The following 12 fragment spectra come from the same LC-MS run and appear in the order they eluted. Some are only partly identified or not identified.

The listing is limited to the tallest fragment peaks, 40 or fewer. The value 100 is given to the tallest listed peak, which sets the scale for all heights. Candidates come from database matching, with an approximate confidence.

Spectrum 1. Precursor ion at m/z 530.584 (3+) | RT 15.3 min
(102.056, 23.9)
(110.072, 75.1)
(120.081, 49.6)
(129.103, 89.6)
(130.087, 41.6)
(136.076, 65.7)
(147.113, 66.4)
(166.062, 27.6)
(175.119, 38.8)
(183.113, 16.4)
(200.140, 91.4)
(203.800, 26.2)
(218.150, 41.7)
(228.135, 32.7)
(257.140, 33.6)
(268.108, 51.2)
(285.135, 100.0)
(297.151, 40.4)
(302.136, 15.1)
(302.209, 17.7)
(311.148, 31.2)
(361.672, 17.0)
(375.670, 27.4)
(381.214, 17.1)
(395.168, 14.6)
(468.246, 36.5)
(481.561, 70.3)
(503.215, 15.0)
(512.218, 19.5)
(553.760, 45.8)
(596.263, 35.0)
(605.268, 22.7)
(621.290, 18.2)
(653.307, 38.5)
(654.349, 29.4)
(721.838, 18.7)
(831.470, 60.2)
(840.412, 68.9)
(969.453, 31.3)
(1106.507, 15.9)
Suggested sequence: FHAQHEGESVSYAK (99%)
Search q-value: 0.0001
Source protein: Nuclear receptor coactivator 2 (NCOA2, Q15596)
Residues the ladder does not order: A3-Q4, G7-E8
Labelled peaks: immonium E 102.056; immonium H 110.072; immonium F 120.081; y1-H2O 129.103; y1-NH3 130.087; immonium Y 136.076; y1 147.113; y2-H2O 200.140; y2 218.150; a2 257.140; b2 285.135; b5(2+) 311.148; b6(2+) 375.670; y3 381.214; int. QHE 395.168; y4 468.246; y13(3+) 481.561; b9-H2O(2+) 503.215; b9(2+) 512.218; y10(2+) 553.760; b11-H2O(2+) 596.263; b11(2+) 605.268; b5 621.290; y12(2+) 653.307; y6 654.349; y13(2+) 721.838; y8 840.412; y9 969.453; y10 1106.507

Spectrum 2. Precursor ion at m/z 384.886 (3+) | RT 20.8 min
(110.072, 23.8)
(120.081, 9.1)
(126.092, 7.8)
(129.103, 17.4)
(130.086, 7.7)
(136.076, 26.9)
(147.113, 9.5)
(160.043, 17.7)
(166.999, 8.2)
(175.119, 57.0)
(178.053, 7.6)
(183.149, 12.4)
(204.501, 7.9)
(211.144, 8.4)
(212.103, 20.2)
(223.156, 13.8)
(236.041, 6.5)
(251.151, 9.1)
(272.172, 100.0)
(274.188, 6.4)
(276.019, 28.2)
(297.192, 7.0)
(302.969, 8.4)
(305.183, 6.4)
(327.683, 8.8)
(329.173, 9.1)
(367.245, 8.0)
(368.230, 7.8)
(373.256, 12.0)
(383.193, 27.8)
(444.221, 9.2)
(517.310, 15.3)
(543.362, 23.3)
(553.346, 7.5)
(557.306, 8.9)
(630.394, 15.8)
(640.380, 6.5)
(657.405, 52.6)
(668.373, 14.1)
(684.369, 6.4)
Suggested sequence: RIPVSPEQAR (50%) or AGGGGGAGPVVVVR (5%)
The fragments do not clearly separate these candidates.
Labelled peaks under the best match: y1 175.119; b3 367.245; b5 553.346

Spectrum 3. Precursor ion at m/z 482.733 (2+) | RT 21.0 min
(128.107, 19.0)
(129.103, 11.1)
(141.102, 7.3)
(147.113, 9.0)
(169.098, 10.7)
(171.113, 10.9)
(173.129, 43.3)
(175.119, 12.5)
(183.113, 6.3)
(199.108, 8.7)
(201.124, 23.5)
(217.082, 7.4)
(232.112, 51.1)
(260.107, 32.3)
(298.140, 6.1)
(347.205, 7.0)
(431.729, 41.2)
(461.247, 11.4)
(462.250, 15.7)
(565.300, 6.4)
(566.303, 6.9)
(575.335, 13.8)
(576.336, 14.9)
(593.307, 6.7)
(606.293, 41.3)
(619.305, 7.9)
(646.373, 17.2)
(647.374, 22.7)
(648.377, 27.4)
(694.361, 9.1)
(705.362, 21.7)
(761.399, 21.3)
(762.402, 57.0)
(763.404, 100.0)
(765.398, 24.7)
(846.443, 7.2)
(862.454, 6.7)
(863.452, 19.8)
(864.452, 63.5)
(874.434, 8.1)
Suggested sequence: C[Carbamidomethyl]VVPTC[Carbamidomethyl]TK (90%)
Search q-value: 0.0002
Source protein: Zinc finger protein 292 (ZNF292, O60281)
Residues the ladder does not order: C1-V2, P4-T7
Labelled peaks: y1-H2O 129.103; y1 147.113; a2 232.112; b2 260.107; y5 606.293; y6 705.362

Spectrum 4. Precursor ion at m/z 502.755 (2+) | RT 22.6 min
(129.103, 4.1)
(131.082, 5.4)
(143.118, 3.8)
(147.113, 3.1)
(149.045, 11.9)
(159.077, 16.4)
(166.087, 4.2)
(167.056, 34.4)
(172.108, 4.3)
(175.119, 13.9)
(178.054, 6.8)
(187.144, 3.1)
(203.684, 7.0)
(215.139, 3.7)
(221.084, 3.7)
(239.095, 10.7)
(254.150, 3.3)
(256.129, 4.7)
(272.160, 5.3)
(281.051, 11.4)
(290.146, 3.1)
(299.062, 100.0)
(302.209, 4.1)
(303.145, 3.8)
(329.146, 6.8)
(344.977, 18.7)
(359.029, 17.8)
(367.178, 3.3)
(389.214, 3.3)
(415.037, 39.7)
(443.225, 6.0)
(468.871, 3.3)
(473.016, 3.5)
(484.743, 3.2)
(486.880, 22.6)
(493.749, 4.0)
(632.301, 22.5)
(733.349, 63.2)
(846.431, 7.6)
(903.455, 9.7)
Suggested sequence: TGLTENVDR (99%)
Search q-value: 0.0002
Source protein: Zinc finger protein 318 (ZNF318, Q5VUA4)
Residues the ladder does not order: E5-N6
Labelled peaks: a2 131.082; b2 159.077; y1 175.119; b3-H2O 254.150; b3 272.160; y2 290.146; int. NVD 329.146; y6(2+) 367.178; y3 389.214; y8-H2O(2+) 443.225; prec-H2O(2+) 493.749; y5 632.301; y6 733.349; y7 846.431; y8 903.455

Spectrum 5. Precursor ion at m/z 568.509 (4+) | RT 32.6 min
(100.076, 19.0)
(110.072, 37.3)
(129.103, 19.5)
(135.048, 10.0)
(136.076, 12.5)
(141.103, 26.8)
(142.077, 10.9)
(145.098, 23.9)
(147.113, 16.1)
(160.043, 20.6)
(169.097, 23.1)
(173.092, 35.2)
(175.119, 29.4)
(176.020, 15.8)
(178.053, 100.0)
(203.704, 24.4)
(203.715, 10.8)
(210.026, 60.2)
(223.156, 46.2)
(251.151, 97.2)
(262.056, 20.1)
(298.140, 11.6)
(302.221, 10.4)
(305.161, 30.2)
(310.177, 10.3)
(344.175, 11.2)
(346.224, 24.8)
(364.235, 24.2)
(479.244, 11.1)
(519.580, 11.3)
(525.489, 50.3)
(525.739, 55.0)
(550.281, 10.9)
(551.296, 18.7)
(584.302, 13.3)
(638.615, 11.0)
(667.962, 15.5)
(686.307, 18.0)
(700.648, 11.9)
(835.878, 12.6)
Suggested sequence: ATPAEMDLAHNSQSMHASSASK (90%)
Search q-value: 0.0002
Source protein: DNA polymerase eta (POLH, Q9Y253)
Residues the ladder does not order: A1-T2, A4-M6, D7-A9, H10-M15, S18-S21
Labelled peaks: immonium H 110.072; y1-H2O 129.103; a2 145.098; y1 147.113; b2 173.092; y7(2+) 344.175; y5 479.244; y20(4+) 525.489; y20(4+)+i 525.739; y6 550.281; y19(3+) 667.962; y13(2+) 686.307; y16(2+) 835.878

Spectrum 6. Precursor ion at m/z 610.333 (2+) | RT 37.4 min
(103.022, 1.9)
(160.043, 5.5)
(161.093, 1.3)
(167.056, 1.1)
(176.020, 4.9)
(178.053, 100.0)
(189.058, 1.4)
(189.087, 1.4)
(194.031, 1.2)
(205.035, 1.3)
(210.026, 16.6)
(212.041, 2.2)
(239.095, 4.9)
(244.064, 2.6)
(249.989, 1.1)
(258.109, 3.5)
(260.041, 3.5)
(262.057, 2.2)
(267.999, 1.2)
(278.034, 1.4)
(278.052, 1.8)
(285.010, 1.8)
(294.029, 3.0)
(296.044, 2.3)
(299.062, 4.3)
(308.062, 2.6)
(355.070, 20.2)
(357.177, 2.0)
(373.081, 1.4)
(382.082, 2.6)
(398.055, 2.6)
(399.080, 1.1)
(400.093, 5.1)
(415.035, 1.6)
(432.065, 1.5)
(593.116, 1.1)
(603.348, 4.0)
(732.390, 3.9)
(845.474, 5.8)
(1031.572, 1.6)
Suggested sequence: TSSVLEGSALQK (90%)
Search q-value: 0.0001
Source protein: Ligand-dependent nuclear receptor corepressor-like protein (LCORL, Q8N3X6)
Residues the ladder does not order: T1-S2, S3-V4, G7-K12
Labelled peaks: a2 161.093; b2 189.087; b3-H2O 258.109; b4-H2O 357.177; y6 603.348; y7 732.390; y8 845.474; y10 1031.572

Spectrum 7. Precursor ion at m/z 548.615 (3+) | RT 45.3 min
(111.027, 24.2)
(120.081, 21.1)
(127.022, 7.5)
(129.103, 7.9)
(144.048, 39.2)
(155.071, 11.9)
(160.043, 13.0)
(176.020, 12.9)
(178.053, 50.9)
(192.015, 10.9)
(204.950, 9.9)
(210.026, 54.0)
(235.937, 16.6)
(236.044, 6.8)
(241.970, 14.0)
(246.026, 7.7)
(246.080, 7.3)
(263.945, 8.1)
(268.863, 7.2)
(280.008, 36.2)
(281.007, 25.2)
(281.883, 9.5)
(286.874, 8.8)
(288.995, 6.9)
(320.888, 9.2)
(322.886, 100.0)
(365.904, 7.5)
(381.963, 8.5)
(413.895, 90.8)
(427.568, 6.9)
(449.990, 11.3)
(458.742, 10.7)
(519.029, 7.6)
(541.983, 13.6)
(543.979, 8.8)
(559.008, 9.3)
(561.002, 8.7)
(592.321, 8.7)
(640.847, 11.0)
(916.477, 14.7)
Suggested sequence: ESFPGPIPLHQHER (60%)
Labelled peaks: immonium F 120.081; y11(3+) 427.568; y7(2+) 458.742; y10(2+) 592.321; y11(2+) 640.847; y7 916.477

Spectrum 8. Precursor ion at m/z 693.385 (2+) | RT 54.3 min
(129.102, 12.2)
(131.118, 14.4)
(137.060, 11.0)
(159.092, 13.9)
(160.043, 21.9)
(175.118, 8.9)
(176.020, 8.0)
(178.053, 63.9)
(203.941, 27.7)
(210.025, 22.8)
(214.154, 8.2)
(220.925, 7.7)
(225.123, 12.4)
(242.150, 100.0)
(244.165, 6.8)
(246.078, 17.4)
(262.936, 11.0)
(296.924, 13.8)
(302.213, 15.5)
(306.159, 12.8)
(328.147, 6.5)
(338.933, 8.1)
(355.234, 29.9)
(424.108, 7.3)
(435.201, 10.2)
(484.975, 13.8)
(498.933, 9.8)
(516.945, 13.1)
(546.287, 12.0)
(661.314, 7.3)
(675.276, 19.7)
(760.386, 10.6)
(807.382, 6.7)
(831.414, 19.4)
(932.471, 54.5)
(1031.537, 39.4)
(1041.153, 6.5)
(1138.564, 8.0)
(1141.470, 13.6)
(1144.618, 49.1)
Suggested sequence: IQIVTAVDASGSPK (99%)
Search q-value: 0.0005
Source protein: Nuclear receptor subfamily 2 group C member 2 (NR2C2, P49116)
Residues the ladder does not order: I1-Q2, A9-S12, P13-K14
Labelled peaks: y1-H2O 129.102; a2 214.154; b2-NH3 225.123; b2 242.150; y2 244.165; b3 355.234; y6 546.287; y7 661.314; y8 760.386; y9 831.414; y10 932.471; y11 1031.537; y12 1144.618

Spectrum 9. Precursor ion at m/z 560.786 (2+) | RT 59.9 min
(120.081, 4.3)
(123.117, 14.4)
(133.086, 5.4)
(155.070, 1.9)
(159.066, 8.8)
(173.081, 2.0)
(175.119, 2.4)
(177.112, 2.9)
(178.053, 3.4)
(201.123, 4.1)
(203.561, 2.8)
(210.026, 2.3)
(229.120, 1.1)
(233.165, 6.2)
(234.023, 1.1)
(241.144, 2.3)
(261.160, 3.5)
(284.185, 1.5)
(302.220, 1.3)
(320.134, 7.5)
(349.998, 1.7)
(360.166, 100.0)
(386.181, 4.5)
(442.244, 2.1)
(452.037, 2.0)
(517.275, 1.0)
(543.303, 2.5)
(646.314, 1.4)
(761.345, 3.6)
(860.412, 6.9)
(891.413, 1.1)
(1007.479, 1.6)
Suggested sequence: LFVDENLDR (90%)
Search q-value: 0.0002
Residues the ladder does not order: N6-D8
Labelled peaks: immonium F 120.081; y1 175.119; a2 233.165; b2 261.160; y4 517.275; y5 646.314; y6 761.345; y7 860.412; y8 1007.479

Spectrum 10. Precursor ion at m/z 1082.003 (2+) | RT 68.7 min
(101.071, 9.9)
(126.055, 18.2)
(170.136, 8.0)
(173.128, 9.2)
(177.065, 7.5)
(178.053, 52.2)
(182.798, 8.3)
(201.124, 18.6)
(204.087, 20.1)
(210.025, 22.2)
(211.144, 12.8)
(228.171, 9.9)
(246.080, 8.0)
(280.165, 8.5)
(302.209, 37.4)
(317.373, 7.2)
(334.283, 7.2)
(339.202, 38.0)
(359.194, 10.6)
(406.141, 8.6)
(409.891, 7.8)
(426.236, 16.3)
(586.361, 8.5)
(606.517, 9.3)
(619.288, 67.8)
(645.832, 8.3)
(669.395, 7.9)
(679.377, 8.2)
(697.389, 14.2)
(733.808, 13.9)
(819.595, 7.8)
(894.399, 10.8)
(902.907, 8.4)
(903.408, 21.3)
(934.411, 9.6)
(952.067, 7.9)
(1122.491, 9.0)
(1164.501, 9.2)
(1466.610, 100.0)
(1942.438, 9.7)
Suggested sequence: SLASPLQPC[Carbamidomethyl]SSTWEPASC[Carbamidomethyl]GK (90%)
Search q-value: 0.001
Source protein: Transcriptional activator Myb (MYB, P10242)
Residues the ladder does not order: S1-L2, A3-S4, P5-Q7, P8-S10, S11-T12, W13-E14, P15-K20
Labelled peaks: immonium Q 101.071; a2 173.128; b2 201.124; int. PL 211.144; int. PLQ 339.202; b4 359.194; int. SPLQ 426.236; y6 619.288; a7 669.395; b7-H2O 679.377; b7 697.389; y13(2+) 733.808; y16-NH3(2+) 894.399; y16(2+) 902.907; y8 934.411; y10 1122.491; y13 1466.610

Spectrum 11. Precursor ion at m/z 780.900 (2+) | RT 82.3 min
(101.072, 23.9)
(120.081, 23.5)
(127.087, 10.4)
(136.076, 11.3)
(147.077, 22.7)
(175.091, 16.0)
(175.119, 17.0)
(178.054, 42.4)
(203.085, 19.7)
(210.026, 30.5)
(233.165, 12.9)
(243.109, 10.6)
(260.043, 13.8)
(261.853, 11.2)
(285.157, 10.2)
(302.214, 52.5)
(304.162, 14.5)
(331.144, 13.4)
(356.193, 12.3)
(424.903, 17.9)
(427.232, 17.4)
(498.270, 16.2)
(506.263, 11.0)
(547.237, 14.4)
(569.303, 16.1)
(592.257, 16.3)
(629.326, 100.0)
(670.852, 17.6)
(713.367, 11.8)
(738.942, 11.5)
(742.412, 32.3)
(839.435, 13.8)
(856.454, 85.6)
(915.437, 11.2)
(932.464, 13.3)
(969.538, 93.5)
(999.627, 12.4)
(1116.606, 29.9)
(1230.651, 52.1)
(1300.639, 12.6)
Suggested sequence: AMQNFLNLPEVER (99%)
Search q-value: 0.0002
Source protein: DNA-binding protein SATB2 (SATB2, Q9UPW6)
Residues the ladder does not order: A1-M2, P9-V11
Labelled peaks: immonium Q 101.072; immonium F 120.081; a2 175.091; y1 175.119; b2 203.085; int. QN 243.109; y2 304.162; b3 331.144; b5 592.257; y5 629.326; y11-H2O(2+) 670.852; y6 742.412; y7-NH3 839.435; y7 856.454; b8-NH3 915.437; b8 932.464; y8 969.538; y9 1116.606; y10 1230.651

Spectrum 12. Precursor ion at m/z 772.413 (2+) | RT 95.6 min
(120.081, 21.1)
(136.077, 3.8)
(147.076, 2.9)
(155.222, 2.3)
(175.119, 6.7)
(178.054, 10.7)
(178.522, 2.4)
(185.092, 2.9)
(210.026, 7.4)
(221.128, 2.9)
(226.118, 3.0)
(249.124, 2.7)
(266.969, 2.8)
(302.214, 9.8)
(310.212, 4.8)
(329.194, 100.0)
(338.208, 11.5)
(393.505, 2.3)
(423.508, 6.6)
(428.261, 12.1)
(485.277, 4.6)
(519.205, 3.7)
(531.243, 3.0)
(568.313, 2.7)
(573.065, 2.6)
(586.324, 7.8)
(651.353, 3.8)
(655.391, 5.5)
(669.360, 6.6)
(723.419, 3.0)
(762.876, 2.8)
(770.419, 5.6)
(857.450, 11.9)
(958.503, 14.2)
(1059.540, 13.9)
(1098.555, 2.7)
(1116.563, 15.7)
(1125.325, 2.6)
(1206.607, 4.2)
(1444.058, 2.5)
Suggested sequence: [Gln->pyro-Glu]-QLIFTTSDNLVPGR (99%)
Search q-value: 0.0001
Source protein: Nuclear receptor subfamily 2 group C member 2 (NR2C2, P49116)
Residues the ladder does not order: Q1-I3, N9-L10, P12-G13
Labelled peaks: immonium F 120.081; y1 175.119; int. FT-CO 221.128; int. FT 249.124; a3 310.212; y3 329.194; b3 338.208; y4 428.261; b4 485.277; b5-H2O 568.313; b5 586.324; y12-H2O(2+) 651.353; y6 655.391; b6-H2O 669.360; y7 770.419; y8 857.450; y9 958.503; y10 1059.540; b10-H2O 1098.555; b10 1116.563; y11 1206.607

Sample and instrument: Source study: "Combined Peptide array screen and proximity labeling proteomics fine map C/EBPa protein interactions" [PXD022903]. The sample was sourced from Homo sapiens. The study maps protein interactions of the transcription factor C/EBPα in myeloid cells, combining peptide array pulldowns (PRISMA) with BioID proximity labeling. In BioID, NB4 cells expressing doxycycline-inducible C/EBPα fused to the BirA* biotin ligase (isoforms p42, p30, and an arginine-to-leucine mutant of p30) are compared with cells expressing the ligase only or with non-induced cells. Conditions of this sample: strain: NB4; material: cells; extract: neutravidin pulldown of biotinylated proteins; method: BioID, label-free DDA, Q Exactive HF-X. The peptides come from proteins digested with trypsin. Precursors were fragmented using HCD.